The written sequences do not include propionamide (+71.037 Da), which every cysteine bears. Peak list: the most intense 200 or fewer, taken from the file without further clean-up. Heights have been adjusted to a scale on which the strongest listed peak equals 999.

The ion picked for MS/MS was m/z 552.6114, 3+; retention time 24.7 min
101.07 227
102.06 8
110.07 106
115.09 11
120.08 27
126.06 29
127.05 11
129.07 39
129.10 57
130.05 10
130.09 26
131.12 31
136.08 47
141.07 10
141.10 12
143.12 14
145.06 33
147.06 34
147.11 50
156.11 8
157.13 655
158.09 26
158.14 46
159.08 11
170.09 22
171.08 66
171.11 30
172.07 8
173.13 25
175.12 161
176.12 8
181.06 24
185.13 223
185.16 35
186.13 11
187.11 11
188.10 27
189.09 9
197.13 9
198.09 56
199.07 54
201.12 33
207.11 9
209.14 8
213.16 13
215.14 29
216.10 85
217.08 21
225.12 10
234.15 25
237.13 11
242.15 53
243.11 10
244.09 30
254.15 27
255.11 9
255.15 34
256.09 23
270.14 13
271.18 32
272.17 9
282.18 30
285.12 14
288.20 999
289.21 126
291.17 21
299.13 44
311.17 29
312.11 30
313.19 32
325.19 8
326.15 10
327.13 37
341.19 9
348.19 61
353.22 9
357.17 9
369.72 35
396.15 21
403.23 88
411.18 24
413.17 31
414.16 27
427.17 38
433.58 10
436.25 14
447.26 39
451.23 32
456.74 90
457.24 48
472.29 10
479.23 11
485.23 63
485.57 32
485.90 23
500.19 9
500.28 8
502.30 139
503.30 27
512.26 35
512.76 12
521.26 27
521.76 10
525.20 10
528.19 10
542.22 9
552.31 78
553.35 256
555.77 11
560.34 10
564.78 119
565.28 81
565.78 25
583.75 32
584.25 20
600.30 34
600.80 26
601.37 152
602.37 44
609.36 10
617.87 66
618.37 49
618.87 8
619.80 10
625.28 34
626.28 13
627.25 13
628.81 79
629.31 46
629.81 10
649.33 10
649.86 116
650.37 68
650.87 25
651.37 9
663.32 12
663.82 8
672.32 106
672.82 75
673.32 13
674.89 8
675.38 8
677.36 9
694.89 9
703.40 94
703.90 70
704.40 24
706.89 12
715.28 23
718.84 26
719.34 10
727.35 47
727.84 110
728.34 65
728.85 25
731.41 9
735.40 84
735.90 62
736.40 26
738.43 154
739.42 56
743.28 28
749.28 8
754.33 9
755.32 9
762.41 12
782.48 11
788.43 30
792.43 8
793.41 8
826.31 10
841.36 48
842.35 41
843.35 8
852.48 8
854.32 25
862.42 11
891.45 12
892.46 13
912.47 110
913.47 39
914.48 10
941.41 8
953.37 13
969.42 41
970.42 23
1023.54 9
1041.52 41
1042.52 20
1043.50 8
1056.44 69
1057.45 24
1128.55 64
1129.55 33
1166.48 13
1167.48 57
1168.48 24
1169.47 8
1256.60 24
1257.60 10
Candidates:
1) ALQSGASECHVVDLR [99%]
Formula: C68H114N22O24S | Error: +1.6 ppm | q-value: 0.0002 | Measured neutral mass: 1654.812 Da | Residues whose order the peaks leave open: A1-L2
What each peak is: 101.07 immonium Q; 102.06 immonium E; 110.07 immonium H; 127.05 SG-H2O internal; 129.07 GA internal; 141.07 AS-H2O internal; 145.06 SG internal; 157.13 a2; 158.09 y1-NH3; 158.14 a2 M+1; 159.08 AS internal; 175.12 y1; 176.12 y1 M+1; 185.13 b2; 186.13 b2 M+1; 188.10 QS-CO internal; 189.09 SE-CO internal; 198.09 QS-H2O internal; 199.07 SE-H2O internal; 216.10 QS internal; 217.08 SE internal; 242.15 LQ internal; 271.18 y2-NH3; 288.20 y2; 289.21 y2 M+1; 312.11 CH internal; 313.19 b3; 369.72 y6^2; 403.23 y3; 411.18 CHV internal; 451.23 HVVD internal; 456.74 y7^2; 457.24 y7^2 M+1; 502.30 y4; 503.30 y4 M+1; 512.26 y8-H2O^2; 512.76 y8-H2O^2 M+1; 521.26 y8^2; 521.76 y8^2 M+1; 528.19 SECH internal; 555.77 y9-H2O^2; 564.78 y9^2; 565.28 y9^2 M+1; 565.78 y9^2 M+2; 600.30 y10^2; 600.80 y10^2 M+1; 601.37 y5; 602.37 y5 M+1; 619.80 y11-H2O^2; 628.81 y11^2; 629.31 y11^2 M+1; 629.81 y11^2 M+2; 663.32 y12-H2O^2; 663.82 y12-H2O^2 M+1; 672.32 y12^2; 672.82 y12^2 M+1; 727.35 y13-H2O^2; 727.84 y13-NH3^2; 728.34 y13-NH3^2 M+1; 728.85 y13-NH3^2 M+2; 738.43 y6; 912.47 y7; 913.47 y7 M+1; 914.48 y7 M+2; 1041.52 y8; 1042.52 y8 M+1; 1128.55 y9; 1129.55 y9 M+1; 1256.60 y11; 1257.60 y11 M+1

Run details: The digest was prepared with trypsin. Acquisition was done on Q Exactive.